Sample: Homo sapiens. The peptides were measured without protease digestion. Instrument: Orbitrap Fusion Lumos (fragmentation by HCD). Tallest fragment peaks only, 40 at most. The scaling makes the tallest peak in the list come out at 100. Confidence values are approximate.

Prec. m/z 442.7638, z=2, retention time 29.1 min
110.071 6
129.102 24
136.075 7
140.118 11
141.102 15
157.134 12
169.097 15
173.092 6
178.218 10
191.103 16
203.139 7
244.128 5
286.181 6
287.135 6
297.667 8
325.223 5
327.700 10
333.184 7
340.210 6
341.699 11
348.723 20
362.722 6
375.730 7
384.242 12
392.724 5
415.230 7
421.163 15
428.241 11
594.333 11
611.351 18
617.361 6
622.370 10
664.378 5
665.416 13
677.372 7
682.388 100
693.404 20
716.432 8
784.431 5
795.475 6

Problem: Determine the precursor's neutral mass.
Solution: From (m/z − 1.00728) × 2 we get 883.513 Da.

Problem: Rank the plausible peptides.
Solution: APVKSQAIA, 0.99

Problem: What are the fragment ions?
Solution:
- 141.102: a2
- 169.097: b2
- 203.139: y2
- 287.135: int(SQA)
- 297.667: b6-NH3 2+
- 325.223: int(PVK)
- 333.184: b7-NH3 2+
- 341.699: b7 2+
- 415.230: int(KSQA)
- 611.351: b6
- 617.361: y6
- 664.378: b7-H2O
- 682.388: b7
- 716.432: y7
- 795.475: b8

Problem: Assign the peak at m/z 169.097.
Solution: The peak at m/z 169.097 belongs to b2, i.e. the first 2 residues (AP), charge 1+.

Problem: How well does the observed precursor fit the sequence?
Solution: Referenced to the computed m/z of 442.7636, the error is +0.4 ppm.

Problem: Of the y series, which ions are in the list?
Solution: y2, y6 and y7.